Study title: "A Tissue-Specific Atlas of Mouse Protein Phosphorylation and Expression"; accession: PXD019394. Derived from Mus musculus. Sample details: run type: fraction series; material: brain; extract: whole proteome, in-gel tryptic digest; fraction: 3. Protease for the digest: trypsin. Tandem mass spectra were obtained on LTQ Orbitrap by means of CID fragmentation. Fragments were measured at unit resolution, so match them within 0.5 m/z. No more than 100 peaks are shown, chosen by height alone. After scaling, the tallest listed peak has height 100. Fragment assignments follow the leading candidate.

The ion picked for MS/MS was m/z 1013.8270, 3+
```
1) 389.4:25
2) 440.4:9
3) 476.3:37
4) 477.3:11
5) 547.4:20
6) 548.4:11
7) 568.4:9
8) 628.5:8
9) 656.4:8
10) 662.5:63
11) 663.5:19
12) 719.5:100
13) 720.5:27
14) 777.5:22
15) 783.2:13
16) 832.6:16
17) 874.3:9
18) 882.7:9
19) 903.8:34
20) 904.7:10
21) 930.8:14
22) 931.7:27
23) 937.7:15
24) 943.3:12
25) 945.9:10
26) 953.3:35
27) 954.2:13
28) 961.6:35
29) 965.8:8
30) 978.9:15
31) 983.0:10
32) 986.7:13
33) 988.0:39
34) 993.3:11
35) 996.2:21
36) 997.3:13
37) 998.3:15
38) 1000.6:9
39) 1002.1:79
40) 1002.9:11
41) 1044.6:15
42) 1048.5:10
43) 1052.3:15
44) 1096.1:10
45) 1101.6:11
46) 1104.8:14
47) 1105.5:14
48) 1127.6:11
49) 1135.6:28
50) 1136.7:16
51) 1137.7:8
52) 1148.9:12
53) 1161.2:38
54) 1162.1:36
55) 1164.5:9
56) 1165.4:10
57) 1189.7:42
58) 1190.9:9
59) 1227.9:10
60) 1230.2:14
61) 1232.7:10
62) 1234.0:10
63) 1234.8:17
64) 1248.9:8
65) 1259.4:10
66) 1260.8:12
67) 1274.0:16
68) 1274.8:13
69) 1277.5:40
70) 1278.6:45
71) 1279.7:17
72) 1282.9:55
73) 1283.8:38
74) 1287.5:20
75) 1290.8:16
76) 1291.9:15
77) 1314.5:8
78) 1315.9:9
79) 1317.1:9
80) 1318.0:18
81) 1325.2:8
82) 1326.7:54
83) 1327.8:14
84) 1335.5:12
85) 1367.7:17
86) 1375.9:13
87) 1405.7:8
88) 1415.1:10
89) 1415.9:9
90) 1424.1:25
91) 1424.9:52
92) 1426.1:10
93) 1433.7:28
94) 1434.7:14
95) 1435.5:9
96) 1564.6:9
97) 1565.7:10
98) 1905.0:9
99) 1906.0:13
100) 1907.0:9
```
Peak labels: 719.5 y7, 662.5 y6, 1282.9 b23²⁺, 1189.7 b21²⁺, 1161.2 b20²⁺, 476.3 y4, 953.3 b17²⁺, 961.6 y9, 903.8 b16²⁺, 1135.6 y10, 720.5 y7 isotope, 389.4 y3, 547.4 y5, 663.5 y6 isotope, 1234.8 y11, 832.6 y8, 1290.8 y23²⁺, 1136.7 y10 isotope, 1104.8 b19²⁺, 783.2 b14²⁺, 477.3 y4 isotope, 1317.1 b24-H2O²⁺, 568.4 y10²⁺, 1164.5 b10, 1905.0 b17, 628.5 a6, 656.4 b6
First choice: VLC[Carbamidomethyl]SPVESEYISAEQIVC[Propionamide]EIGDASTLR
Posterior probability: 90%
Modifications: carbamidomethylation on C3 and propionamide on C18
Elemental formula: C129H211N33O47S2
Error: +0.5 ppm
Matched intensity: 37%
Measured neutral mass: 3038.459 Da
Residues the ladder does not order: V1-S4, P5-V6, E7-Y10, I11-E14, Q15-I16, T25-R27